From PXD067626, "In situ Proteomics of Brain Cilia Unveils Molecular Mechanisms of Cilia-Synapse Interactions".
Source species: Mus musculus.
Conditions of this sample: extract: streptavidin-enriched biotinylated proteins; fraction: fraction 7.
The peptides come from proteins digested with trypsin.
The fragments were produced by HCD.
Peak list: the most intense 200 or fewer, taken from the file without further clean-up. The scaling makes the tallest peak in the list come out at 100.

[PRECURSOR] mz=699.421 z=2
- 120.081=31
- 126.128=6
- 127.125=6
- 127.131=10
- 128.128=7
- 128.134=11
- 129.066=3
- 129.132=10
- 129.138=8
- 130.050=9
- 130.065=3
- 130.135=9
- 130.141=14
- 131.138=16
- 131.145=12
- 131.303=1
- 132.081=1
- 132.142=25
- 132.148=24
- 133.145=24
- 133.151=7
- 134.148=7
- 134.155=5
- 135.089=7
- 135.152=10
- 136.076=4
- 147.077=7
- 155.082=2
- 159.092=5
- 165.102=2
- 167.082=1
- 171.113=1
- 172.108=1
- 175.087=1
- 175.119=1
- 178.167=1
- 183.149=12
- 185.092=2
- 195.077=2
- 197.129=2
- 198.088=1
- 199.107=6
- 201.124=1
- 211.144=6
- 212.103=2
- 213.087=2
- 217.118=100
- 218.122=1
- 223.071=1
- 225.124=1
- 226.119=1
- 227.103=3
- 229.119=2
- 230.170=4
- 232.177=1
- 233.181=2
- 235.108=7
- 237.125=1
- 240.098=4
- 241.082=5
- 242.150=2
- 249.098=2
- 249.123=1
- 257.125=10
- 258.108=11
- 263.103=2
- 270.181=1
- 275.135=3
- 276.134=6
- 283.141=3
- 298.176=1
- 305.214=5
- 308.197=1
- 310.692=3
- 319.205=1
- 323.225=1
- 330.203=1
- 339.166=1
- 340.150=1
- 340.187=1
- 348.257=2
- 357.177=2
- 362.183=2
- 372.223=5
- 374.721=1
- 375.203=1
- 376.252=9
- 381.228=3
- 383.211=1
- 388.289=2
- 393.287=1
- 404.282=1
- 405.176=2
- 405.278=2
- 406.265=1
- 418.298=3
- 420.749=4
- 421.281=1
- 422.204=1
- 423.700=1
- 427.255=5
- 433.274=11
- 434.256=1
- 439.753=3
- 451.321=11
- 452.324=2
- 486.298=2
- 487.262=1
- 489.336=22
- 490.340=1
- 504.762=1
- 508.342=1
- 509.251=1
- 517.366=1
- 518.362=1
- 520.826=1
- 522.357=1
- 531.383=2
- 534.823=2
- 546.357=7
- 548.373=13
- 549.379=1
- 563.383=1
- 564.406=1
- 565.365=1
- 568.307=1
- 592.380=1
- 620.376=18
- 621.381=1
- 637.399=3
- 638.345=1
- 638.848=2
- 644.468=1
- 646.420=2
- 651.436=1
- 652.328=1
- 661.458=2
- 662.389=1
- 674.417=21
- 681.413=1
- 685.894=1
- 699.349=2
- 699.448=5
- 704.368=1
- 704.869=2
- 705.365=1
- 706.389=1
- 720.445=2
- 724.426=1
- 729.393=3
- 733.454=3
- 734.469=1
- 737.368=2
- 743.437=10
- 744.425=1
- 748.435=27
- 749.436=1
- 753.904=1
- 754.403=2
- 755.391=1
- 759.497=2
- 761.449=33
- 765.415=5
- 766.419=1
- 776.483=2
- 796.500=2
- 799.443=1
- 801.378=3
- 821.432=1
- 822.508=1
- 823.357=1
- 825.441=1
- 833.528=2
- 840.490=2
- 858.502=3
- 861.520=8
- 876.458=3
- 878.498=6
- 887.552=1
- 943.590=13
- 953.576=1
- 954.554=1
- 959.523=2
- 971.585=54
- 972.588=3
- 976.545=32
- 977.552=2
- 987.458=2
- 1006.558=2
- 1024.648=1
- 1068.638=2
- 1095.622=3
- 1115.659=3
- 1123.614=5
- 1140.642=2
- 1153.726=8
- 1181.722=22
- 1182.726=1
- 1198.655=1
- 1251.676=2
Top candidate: (tmtpro)-QLQSPLPLPT
How sure: 0.99
Modified residues: a TMTpro tag on the N-terminus; Elemental formula: C58[13C]7H109N13[15N]2O18; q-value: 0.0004; Protein's organism: Mus musculus; Measured neutral mass: 1396.827 Da; Peptide ends: one end was not made by the enzyme
Annotated peaks: 126.128 tag reporter, 127.125 tag reporter, 127.131 tag reporter, 128.128 tag reporter, 128.134 tag reporter, 129.132 tag reporter, 129.138 tag reporter, 130.135 tag reporter, 130.141 tag reporter, 131.138 tag reporter, 131.145 tag reporter, 132.142 tag reporter, 132.148 tag reporter, 133.145 tag reporter, 133.151 tag reporter, 134.148 tag reporter, 134.155 tag reporter, 135.152 tag reporter, 167.082 int(SP-H2O), 183.149 int(PL-CO), 185.092 int(SP), 199.107 y2-H2O, 211.144 int(PL), 217.118 y2, 218.122 y2 isotope, 242.150 int(LQ), 298.176 int(SPL), 305.214 cleaved tag, 308.197 int(PLP), 330.203 y3, 405.278 a1, 421.281 int(PLPL), 427.255 y4, 433.274 b1, 518.362 a2, 546.357 b2, 637.399 y6, 646.420 a3, 674.417 b3, 724.426 y7, 733.454 a4, 743.437 b4-H2O, 744.425 b4-NH3, 761.449 b4, 840.490 b5-H2O, 858.502 b5, 943.590 a6, 953.576 b6-H2O, 954.554 b6-NH3, 971.585 b6, 972.588 b6 isotope, 1068.638 b7, 1153.726 a8, 1181.722 b8, 1182.726 b8 isotope